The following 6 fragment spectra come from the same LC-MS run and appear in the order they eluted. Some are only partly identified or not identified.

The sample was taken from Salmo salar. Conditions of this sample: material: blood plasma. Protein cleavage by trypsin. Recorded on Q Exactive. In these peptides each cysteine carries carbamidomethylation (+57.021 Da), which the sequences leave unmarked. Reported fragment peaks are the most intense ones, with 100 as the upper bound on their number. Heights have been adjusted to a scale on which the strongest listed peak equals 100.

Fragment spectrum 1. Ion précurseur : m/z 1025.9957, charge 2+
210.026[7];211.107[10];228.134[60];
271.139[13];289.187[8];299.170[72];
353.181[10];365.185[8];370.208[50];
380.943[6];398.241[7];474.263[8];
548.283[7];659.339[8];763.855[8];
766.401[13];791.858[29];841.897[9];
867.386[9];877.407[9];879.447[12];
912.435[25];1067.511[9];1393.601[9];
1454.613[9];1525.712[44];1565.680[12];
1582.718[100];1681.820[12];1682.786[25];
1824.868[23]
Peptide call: VQAAVGPMTESLGEGQGQAAK, carrying a sodium ion in place of a proton (+21.982 Da) at an undetermined site (0.90)
Protein's organism: Salmo salar
Fragment ions:
| m/z | ion |
|---|---|
| 211.107 | b2-NH3 |
| 228.134 | b2 |
| 271.139 | internal QAA |
| 289.187 | y3 |
| 299.170 | b3 |
| 353.181 | b4-NH3 |
| 370.208 | b4 |
| 474.263 | y5 |
| 659.339 | y7 |
| 791.858 | y16++ |
| 867.386 | y9 |
| 912.435 | y19++ |
| 1067.511 | y11 |
| 1525.712 | y15 |
| 1565.680 | y16-NH3 |
| 1582.718 | y16 |

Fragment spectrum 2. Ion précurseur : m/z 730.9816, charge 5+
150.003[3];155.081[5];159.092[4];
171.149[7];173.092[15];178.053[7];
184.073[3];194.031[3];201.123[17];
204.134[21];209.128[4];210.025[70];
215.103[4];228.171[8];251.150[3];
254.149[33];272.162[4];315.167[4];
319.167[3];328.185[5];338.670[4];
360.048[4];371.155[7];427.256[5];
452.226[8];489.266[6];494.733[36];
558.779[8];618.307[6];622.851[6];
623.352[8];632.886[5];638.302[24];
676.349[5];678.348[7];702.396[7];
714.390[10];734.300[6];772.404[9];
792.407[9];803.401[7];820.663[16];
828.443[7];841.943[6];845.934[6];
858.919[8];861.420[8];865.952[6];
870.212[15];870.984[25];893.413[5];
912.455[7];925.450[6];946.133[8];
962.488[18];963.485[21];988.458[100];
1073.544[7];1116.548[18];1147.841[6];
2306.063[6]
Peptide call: ATVVDSKLTTHTDTYTMKIDLVVKPGTDEGVEGK picked at isotope +2 (0.90)
Mods: none; Explained intensity: 47%; Stretches of unproven order: A1-T2, V4-K18, I19-D20, L21-V23, P25-D28, G30-E32, G33-K34
Fragment ions:
| m/z | ion |
|---|---|
| 155.081 | b2-H2O |
| 173.092 | b2 |
| 201.123 | internal TV |
| 204.134 | y2 |
| 215.103 | internal VD |
| 228.171 | internal VK |
| 254.149 | b3-H2O |
| 272.162 | b3 |
| 315.167 | y3-H2O |
| 328.185 | internal DLV |
| 371.155 | internal PGTD |
| 427.256 | internal DLVV |
| 489.266 | y5 |
| 494.733 | y10++ |
| 558.779 | y11++ |
| 618.307 | y6 |
| 676.349 | b13-H2O++ |
| 714.390 | y14++ |
| 828.443 | y16++ |
| 858.919 | b16-H2O++ |
| 988.458 | y10 |
| 1116.548 | y11 |

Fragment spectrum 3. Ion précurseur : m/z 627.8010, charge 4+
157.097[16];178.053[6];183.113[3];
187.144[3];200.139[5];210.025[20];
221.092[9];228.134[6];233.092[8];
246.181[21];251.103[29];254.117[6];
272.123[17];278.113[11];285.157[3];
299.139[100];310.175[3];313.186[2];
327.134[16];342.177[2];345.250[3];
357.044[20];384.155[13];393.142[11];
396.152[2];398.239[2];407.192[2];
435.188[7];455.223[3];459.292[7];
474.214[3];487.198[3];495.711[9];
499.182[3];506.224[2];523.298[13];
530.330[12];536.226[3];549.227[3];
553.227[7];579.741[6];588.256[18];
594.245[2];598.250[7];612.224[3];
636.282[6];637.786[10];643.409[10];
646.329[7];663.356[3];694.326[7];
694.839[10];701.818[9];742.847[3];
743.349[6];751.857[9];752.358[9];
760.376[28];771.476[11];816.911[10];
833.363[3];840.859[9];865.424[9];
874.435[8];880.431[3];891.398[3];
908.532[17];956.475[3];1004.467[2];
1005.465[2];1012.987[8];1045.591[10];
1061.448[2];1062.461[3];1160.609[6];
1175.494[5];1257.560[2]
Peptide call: YYGVDYNINNMDHHQLANVVK picked at isotope +1 (0.98)
Mods: none; Explained intensity: 63%; Protein's organism: Salmo salar; Stretches of unproven order: Y6-N7, V20-K21
Fragment ions:
| m/z | ion |
|---|---|
| 157.097 | internal GV |
| 200.139 | internal NI-CO |
| 221.092 | internal YG |
| 228.134 | internal NI |
| 246.181 | y2 |
| 272.123 | internal GVD |
| 278.113 | internal YN |
| 285.157 | internal ANV |
| 299.139 | a2 |
| 313.186 | internal QLA |
| 327.134 | b2 |
| 342.177 | internal NIN |
| 345.250 | y3 |
| 384.155 | b3 |
| 393.142 | internal DYN |
| 398.239 | internal LANV |
| 435.188 | internal YGVD |
| 459.292 | y4 |
| 506.224 | internal DYNI |
| 523.298 | y9++ |
| 530.330 | y5 |
| 598.250 | b5 |
| 643.409 | y6 |
| 646.329 | y11++ |
| 694.839 | y12-NH3++ |
| 751.857 | y13-NH3++ |
| 752.358 | y13-NH3++ isotope |
| 760.376 | y13++ |
| 771.476 | y7 |
| 816.911 | y14++ |
| 865.424 | y15-NH3++ |
| 908.532 | y8 |
| 1004.467 | y17-NH3++ |
| 1012.987 | y17++ |
| 1045.591 | y9 |
| 1160.609 | y10 |

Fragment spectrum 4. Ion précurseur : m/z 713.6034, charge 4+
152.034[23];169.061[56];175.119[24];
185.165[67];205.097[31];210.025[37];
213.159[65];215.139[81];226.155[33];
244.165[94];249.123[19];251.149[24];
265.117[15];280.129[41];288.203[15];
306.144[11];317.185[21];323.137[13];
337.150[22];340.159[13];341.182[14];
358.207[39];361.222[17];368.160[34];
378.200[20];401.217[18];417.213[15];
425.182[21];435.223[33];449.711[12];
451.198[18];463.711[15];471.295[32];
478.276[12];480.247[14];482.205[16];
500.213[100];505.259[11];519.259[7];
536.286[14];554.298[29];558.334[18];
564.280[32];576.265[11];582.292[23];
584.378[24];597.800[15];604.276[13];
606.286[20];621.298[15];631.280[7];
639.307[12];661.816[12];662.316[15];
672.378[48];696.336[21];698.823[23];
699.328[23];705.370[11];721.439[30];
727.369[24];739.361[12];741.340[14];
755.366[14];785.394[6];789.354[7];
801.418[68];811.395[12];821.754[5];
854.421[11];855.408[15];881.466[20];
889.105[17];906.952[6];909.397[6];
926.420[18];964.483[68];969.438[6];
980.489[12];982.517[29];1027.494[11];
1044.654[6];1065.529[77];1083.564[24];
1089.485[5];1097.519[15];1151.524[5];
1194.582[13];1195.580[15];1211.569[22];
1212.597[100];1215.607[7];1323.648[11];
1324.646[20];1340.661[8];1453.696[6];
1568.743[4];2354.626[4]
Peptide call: GQSDCKLHLELDLQETTCHIINPK picked at isotope +2 (0.99)
Mods: only the fixed ones; Explained intensity: 34%; Protein's organism: Salmo salar; Stretches of unproven order: G1-L7, L9-L11, P23-K24
Fragment ions:
| m/z | ion |
|---|---|
| 169.061 | b2-NH3 |
| 226.155 | y2-H2O |
| 244.165 | y2 |
| 341.182 | y3-NH3 |
| 358.207 | y3 |
| 361.222 | y6++ |
| 463.711 | b8++ |
| 471.295 | y4 |
| 478.276 | internal HIIN |
| 576.265 | b10-NH3++ |
| 584.378 | y5 |
| 597.800 | y10-H2O++ |
| 662.316 | y11-NH3++ |
| 698.823 | b12++ |
| 699.328 | b12++ isotope |
| 721.439 | y6 |
| 727.369 | y12++ |
| 755.366 | b13++ |
| 789.354 | b7 |
| 881.466 | y7 |
| 909.397 | b8-NH3 |
| 926.420 | b8 |
| 982.517 | y8 |
| 1083.564 | y9 |
| 1151.524 | b10-NH3 |
| 1194.582 | y10-H2O |
| 1195.580 | y10-NH3 |
| 1212.597 | y10 |
| 1323.648 | y11-NH3 |
| 1324.646 | y11-NH3 isotope |
| 1340.661 | y11 |
| 1568.743 | y13 |

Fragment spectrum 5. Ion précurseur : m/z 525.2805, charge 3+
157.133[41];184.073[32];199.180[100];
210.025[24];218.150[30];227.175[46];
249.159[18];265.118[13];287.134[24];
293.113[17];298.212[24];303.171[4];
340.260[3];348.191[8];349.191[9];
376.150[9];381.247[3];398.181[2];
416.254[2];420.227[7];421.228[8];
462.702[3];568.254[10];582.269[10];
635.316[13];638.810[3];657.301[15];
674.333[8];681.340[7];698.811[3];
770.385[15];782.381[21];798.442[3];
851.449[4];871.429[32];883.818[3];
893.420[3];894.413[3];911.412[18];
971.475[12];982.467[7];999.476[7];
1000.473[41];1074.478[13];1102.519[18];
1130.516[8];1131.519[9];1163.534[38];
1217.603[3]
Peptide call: unidentified

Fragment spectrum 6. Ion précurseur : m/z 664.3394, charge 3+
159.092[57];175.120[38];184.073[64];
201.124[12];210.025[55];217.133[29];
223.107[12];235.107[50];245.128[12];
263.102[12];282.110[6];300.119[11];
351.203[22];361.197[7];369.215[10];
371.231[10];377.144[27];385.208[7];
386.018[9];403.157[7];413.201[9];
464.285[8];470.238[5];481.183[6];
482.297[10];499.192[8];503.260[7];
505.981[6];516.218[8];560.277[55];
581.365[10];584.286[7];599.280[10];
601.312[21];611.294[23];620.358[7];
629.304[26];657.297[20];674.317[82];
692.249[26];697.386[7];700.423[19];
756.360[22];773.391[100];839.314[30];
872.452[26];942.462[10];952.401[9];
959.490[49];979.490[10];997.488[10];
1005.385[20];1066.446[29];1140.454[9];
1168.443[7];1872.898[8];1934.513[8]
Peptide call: ETSLWGPFLSVVNGEQAR picked at isotope +1 (0.90)
Mods: none; Explained intensity: 48%; Protein's organism: Salmo salar; Stretches of unproven order: E1-G6, P7-L9, V12-N13, E15-A17
Fragment ions:
| m/z | ion |
|---|---|
| 159.092 | imm. W |
| 175.120 | y1 |
| 201.124 | internal SL |
| 217.133 | internal PF-CO |
| 245.128 | internal PF |
| 300.119 | b3-H2O |
| 413.201 | b4-H2O |
| 503.260 | y4 |
| 560.277 | y5 |
| 599.280 | b5-H2O |
| 601.312 | y11-H2O++ |
| 657.297 | y6-NH3 |
| 674.317 | b6 |
| 756.360 | y7-NH3 |
| 773.391 | y7 |
| 872.452 | y8 |
| 942.462 | y9-NH3 |
| 959.490 | y9 |